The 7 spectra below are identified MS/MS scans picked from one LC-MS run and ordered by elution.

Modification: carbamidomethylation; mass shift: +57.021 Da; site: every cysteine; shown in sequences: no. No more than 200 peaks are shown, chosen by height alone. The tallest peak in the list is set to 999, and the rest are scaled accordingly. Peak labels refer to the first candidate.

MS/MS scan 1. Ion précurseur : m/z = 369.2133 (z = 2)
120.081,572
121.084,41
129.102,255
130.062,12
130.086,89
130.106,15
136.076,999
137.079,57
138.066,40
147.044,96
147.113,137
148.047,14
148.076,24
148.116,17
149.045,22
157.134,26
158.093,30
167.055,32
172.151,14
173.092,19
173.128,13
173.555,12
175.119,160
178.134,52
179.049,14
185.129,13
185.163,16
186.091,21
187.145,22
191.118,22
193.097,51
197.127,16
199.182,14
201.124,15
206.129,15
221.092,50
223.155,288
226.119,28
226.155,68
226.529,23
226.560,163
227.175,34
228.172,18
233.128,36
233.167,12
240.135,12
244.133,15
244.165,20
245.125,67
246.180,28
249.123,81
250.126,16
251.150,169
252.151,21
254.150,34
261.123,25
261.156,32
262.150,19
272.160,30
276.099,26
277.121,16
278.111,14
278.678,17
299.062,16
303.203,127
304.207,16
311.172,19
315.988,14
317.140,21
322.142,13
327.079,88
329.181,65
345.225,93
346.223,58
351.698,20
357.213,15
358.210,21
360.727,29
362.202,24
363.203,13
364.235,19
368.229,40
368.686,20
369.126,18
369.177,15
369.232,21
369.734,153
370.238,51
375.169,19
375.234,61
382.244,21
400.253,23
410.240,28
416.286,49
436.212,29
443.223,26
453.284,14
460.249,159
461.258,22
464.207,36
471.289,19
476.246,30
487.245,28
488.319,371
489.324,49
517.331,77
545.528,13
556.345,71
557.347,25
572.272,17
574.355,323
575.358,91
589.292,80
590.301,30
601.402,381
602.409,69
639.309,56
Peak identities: 147.11: y1, 246.18: y2, 303.20: y3, 416.29: y4, 517.33: y5, 574.36: y6, 221.09: b2, 322.14: b3, 129.10: y1-H2O, 130.09: y1-NH3, 228.17: y2-H2O, 556.35: y6-H2O, 278.68: y6-H2O++, 193.10: a2, 254.15: int(GTI-H2O), 272.16: int(GTI), 329.18: int(GTIG), 136.08: imm Y, 130.11: y1-H2O iso1, 137.08: imm Y iso1, 148.12: y1 iso1, 304.21: y3 iso1, 557.35: y6-H2O iso1, 575.36: y6 iso1
Proposed sequence: YGTIGVK [99%]
Protein: Small ribosomal subunit protein uS3 (rpsC, A0ABX5QRH3)

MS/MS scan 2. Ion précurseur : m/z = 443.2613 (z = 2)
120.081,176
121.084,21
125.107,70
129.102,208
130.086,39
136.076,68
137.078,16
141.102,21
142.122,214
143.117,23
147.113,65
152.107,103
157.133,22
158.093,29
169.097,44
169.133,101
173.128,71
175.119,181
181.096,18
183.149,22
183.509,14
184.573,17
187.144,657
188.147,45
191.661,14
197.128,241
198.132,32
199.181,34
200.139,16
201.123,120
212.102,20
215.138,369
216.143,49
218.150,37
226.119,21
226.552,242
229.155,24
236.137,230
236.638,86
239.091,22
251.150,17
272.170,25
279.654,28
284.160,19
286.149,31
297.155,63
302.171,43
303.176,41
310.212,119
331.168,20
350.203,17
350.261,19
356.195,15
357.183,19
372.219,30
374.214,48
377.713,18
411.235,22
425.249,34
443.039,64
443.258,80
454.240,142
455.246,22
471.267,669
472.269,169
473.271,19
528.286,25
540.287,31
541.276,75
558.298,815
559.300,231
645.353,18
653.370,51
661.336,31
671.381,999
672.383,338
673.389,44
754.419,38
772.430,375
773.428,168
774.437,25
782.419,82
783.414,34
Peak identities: 175.12: y1, 558.30: y5, 279.65: y5++, 671.38: y6, 772.43: y7, 215.14: b2, 158.09: y1-NH3, 540.29: y5-H2O, 541.28: y5-NH3, 653.37: y6-H2O, 754.42: y7-H2O, 377.71: y7-H2O++, 197.13: b2-H2O, 310.21: b3-H2O, 187.14: a2, 443.26: precursor++, 226.12: int(PQ), 188.15: a2 iso1, 198.13: b2-H2O iso1, 216.14: b2 iso1, 559.30: y5 iso1, 672.38: y6 iso1, 673.39: y6 iso2, 773.43: y7 iso1, 774.44: y7 iso2
Proposed sequence: ITLPQTGR [90%]
Protein: Uncharacterized protein (CBS1_05995, A0ABX5QSR0)

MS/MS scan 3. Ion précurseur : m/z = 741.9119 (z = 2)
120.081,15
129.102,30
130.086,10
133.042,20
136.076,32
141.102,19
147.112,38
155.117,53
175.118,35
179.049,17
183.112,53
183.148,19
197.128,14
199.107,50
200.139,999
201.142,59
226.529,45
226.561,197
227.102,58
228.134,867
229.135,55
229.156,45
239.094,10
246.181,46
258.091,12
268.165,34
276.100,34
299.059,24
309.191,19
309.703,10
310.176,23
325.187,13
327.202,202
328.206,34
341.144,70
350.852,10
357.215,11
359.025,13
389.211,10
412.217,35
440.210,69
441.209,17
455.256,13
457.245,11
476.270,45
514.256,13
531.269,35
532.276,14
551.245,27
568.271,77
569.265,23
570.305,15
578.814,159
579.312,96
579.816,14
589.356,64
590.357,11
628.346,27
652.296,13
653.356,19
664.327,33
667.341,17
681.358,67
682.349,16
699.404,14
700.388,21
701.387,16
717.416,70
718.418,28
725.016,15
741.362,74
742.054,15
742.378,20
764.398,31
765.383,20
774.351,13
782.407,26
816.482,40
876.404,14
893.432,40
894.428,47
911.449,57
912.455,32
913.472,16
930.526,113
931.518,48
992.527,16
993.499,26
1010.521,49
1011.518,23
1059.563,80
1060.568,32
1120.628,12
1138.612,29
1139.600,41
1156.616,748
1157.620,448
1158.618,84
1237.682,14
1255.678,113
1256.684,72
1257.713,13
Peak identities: 147.11: y1, 246.18: y2, 476.27: y4, 589.36: y5, 717.42: y6, 816.48: y7, 930.53: y8, 1059.56: y9, 1156.62: y10, 578.81: y10++, 1255.68: y11, 628.35: y11++, 228.13: b2, 327.20: b3, 667.34: b6, 129.10: y1-H2O, 130.09: y1-NH3, 229.16: y2-NH3, 357.22: y3-H2O, 699.40: y6-H2O, 700.39: y6-NH3, 1138.61: y10-H2O, 1139.60: y10-NH3, 570.31: y10-NH3++, 1237.68: y11-H2O, 309.19: b3-H2O, 310.18: b3-NH3, 200.14: a2, 197.13: int(VP), 199.11: int(PE-CO), 227.10: int(PE), 341.14: int(PEN), 440.21: int(VPEN), 568.27: int(PENVQ), 681.36: int(PENVQL), 201.14: a2 iso1, 229.14: b2 iso1, 328.21: b3 iso1, 579.31: y10++ iso1, 579.82: y10++ iso2, 590.36: y5 iso1, 701.39: y6-NH3 iso1, 718.42: y6 iso1, 1060.57: y9 iso1, 1157.62: y10 iso1, 1158.62: y10 iso2, 1256.68: y11 iso1
Proposed sequence: NIVPENVQLTEVK [99%]
Protein: Copper amine oxidase N-terminal domain-containing protein (CBS1_02210, A0ABX5QQH7)

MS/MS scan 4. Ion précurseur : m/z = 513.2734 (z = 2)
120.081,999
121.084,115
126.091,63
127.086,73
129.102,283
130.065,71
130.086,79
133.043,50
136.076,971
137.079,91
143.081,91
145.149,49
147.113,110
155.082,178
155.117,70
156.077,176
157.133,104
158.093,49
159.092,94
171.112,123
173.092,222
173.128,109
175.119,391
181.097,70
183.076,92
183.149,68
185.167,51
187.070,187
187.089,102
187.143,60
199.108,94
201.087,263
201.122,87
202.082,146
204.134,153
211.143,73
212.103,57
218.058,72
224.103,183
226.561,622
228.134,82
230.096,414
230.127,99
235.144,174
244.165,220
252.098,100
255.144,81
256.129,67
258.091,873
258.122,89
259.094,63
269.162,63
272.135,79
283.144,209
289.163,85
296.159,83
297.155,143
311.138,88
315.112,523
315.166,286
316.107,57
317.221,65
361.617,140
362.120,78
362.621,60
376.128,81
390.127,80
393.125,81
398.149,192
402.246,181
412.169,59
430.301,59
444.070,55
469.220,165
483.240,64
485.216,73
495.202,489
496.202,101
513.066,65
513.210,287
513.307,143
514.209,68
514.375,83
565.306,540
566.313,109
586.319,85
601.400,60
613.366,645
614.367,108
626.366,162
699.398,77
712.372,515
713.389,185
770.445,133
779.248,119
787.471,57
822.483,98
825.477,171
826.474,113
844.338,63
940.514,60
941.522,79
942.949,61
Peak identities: 175.12: y1, 289.16: y2, 402.25: y3, 565.31: y4, 712.37: y5, 201.09: b2, 158.09: y1-NH3, 272.14: y2-NH3, 183.08: b2-H2O, 296.16: b3-H2O, 173.09: a2, 120.08: imm F, 136.08: imm Y, 121.08: imm F iso1, 137.08: imm Y iso1, 566.31: y4 iso1
Proposed sequence: EALFYINR [99%]
Protein: Vitamin B12-dependent ribonucleotide reductase (CBS1_01785, A0ABX5QQ49)

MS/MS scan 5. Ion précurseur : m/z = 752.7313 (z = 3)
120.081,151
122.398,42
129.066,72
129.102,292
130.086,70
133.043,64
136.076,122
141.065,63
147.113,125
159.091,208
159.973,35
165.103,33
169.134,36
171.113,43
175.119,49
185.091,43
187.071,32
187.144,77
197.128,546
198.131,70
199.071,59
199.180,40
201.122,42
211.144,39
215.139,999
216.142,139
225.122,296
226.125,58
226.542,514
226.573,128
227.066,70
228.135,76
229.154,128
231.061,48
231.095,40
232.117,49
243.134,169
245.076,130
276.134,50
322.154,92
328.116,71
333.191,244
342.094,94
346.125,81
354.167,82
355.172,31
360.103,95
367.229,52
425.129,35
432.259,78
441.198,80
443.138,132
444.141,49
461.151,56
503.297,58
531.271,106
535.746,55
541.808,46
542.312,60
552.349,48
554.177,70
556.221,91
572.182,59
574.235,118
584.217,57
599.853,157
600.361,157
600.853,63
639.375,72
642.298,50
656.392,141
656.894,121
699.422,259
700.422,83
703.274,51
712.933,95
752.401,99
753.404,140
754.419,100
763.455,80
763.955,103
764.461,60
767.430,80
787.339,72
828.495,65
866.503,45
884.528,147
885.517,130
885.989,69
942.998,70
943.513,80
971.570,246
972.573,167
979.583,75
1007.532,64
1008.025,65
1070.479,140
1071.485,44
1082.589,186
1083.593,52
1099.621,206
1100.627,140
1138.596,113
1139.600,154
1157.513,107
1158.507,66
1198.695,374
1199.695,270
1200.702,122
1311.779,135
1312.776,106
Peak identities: 147.11: y1, 333.19: y2, 432.26: y3, 503.30: y4, 699.42: y6, 884.53: y8, 971.57: y9, 1099.62: y10, 1198.70: y11, 599.85: y11++, 1311.78: y12, 656.39: y12++, 712.93: y13++, 763.46: y14++, 943.00: y17++, 1007.53: y18++, 243.13: b2, 129.10: y1-H2O, 130.09: y1-NH3, 1082.59: y10-NH3, 541.81: y10-NH3++, 225.12: b2-H2O, 354.17: b3-H2O, 584.22: b5-H2O, 215.14: a2, 169.13: int(PV-CO), 171.11: int(VA), 197.13: int(PV), 227.07: int(ED-H2O), 228.14: int(VQ), 231.06: int(DD), 231.10: int(ET), 245.08: int(ED), 328.12: int(DET-H2O), 342.09: int(EDD-H2O), 346.13: int(DET), 360.10: int(EDD), 461.15: int(DDET), 159.09: imm W, 198.13: int(PV) iso1, 216.14: a2 iso1, 226.13: b2-H2O iso1, 355.17: b3-H2O iso1, 542.31: y10-NH3++ iso1, 656.89: y12++ iso1, 700.42: y6 iso1, 763.96: y14++ iso1, 764.46: y14++ iso2, 972.57: y9 iso1, 1083.59: y10-NH3 iso1, 1100.63: y10 iso1, 1199.70: y11 iso1, 1200.70: y11 iso2, 1312.78: y12 iso1
Proposed sequence: ELEDDETLIVQSGKPVAVWK [99%]
Protein: Urocanate hydratase (hutU, A0ABX5QSJ1)

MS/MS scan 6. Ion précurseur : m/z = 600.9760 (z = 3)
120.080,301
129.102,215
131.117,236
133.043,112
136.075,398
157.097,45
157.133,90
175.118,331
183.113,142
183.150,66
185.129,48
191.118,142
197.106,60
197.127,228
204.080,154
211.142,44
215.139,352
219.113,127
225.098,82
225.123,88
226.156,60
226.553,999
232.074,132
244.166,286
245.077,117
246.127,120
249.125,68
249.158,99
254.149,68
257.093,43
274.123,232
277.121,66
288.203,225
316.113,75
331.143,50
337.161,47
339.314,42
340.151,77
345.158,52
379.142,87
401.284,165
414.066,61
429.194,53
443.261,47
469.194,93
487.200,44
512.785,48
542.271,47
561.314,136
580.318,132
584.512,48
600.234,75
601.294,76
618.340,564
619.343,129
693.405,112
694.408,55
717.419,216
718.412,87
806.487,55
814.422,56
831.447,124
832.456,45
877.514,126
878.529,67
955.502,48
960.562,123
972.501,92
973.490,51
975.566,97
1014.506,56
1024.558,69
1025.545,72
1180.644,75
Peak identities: 244.17: y2, 443.26: y4, 580.32: y5, 693.41: y6, 806.49: y7, 877.51: y8, 1024.56: y9, 512.79: y9++, 1180.64: y11, 274.12: b2, 345.16: b3, 129.10: y1-H2O, 226.16: y2-H2O, 960.56: y9-CH4SO, 246.13: a2, 120.08: imm F, 133.04: imm C(cam), 694.41: y6 iso1
Proposed sequence: ICAFEGVM[Oxidation]ALLHAQPK [99%]
Protein: M18 family aminopeptidase (CBS1_02125, A0ABX5QQN0)

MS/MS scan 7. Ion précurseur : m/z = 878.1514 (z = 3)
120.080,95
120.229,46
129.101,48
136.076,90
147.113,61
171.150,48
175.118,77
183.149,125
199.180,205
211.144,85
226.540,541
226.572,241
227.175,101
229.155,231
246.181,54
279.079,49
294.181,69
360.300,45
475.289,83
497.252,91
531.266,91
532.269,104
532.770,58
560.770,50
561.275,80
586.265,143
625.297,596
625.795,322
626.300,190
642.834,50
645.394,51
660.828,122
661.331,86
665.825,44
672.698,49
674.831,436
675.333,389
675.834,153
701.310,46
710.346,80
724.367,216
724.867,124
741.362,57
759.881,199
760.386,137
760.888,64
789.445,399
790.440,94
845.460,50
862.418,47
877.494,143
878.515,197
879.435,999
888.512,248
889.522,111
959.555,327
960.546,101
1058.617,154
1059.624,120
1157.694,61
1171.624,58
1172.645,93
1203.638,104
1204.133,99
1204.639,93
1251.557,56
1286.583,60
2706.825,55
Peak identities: 147.11: y1, 246.18: y2, 475.29: y4, 645.39: y6, 789.45: y8, 888.51: y9, 959.56: y10, 1058.62: y11, 1157.69: y12, 1203.64: y24++, 227.18: b2, 129.10: y1-H2O, 229.16: y2-NH3, 199.18: a2, 889.52: y9 iso1, 1059.62: y11 iso1, 1204.13: y24++ iso1, 1204.64: y24++ iso2
Proposed sequence: IIPPLITGHEM[Oxidation]AGEVVAVGSAVTQVK [90%]
Protein: L-threonine 3-dehydrogenase (CBS1_05695, A0ABX5QUQ6)

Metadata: Sample from Fervidobacterium changbaicum. Recorded for this sample: strain: CBS-1; genome: CP026721. The peptides result from digestion with trypsin. Instrument: Orbitrap Exploris 480.